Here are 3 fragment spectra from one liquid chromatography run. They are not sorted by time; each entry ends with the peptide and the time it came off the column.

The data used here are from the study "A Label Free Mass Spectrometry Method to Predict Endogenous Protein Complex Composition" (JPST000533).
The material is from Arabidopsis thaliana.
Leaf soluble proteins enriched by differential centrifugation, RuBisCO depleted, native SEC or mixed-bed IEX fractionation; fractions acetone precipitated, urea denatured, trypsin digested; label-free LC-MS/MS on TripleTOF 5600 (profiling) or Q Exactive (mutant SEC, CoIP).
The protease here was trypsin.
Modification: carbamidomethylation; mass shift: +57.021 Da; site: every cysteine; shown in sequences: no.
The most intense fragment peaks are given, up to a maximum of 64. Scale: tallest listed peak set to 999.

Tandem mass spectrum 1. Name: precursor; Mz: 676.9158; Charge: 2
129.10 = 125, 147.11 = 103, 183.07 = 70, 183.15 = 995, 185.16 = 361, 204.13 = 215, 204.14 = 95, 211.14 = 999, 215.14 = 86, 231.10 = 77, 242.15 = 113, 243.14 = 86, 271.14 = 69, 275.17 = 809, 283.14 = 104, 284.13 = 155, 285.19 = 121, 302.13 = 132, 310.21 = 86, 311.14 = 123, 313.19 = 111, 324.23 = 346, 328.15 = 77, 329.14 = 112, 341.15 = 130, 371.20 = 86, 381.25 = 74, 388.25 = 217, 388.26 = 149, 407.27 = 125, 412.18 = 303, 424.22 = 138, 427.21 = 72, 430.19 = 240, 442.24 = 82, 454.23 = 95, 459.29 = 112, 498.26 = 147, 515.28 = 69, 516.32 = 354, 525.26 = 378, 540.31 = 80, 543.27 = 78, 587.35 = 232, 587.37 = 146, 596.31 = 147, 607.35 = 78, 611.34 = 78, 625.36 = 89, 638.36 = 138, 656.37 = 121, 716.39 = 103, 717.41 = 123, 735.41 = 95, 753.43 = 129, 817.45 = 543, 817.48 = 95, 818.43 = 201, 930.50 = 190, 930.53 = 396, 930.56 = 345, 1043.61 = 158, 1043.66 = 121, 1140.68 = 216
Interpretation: LVPLLTEAGAIAGK
Reliability: 99%
Peak labels: 147.11 is y1+, 204.13 is y2+, 242.15 is internal-GAI, 275.17 is y3+, 302.13 is internal-TEA, 313.19 is internal-AGAI, 324.23 is internal-PLL, 329.14 is internal-EAGA, 388.25 is y4+, 459.29 is y5+, 516.32 is y6+, 587.35 is y7+, 625.36 is internal-PLLTEA, 716.39 is y8+, 817.45 is y9+, 930.53 is y10+, 1043.61 is y11+, 1140.68 is y12+
tR = 72.5 min

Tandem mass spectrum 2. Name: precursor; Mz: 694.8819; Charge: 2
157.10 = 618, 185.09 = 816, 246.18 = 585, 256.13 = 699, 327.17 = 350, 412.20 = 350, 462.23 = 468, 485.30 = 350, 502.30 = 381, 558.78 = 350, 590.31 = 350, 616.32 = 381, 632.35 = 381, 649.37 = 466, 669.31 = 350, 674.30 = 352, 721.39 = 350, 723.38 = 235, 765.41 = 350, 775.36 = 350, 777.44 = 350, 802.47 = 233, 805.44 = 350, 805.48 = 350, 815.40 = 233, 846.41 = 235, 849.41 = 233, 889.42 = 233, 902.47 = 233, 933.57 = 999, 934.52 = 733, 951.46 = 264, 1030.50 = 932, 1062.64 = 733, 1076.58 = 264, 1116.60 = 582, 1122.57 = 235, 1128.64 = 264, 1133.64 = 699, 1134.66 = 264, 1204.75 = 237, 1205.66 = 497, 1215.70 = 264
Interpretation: SPAAEGVFRDIVK
Reliability: 99%
Peak labels: 157.10 is a2+, 185.09 is b2+, 246.18 is y2+, 256.13 is b3+, 327.17 is b4+, 933.57 is y8+, 1030.50 is b10+, 1116.60 is y10-NH3+, 1133.64 is y10+
tR = 58.7 min

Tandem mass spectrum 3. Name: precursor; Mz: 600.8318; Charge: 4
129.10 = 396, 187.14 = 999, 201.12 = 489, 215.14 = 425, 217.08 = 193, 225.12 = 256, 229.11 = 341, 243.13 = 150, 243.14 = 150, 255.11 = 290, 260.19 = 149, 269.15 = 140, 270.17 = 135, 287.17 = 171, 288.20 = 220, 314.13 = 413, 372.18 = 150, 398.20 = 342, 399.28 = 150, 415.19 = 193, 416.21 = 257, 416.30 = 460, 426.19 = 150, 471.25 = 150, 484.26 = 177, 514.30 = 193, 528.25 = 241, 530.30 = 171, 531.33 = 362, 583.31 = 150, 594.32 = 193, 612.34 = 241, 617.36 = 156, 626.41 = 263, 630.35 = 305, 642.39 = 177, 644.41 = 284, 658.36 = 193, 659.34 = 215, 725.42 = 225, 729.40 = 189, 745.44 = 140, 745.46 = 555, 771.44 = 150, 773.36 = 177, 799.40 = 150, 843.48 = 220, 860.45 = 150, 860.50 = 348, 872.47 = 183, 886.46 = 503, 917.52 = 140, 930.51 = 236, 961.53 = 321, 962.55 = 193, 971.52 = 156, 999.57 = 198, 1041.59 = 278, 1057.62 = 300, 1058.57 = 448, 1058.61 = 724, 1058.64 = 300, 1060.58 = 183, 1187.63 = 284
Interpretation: TLTGKEIEIDIEPTDTIDRIK
Reliability: 99%
Peak labels: 215.14 is b2+, 260.19 is y2+, 287.17 is internal-TGK, 314.13 is internal-PTD, 399.28 is y3-NH3+, 416.21 is internal-TGKE, 416.30 is y3+, 514.30 is y4-NH3+, 531.33 is y4+, 594.32 is y10++, 612.34 is b6-H2O+, 626.41 is y5-H2O+, 630.35 is b6+, 644.41 is y5+, 725.42 is b7-H2O+, 729.40 is y19+++, 745.46 is y6+, 872.47 is b8+, 961.53 is y8+, 1058.57 is y9+, 1187.63 is y10+
tR = 65.9 min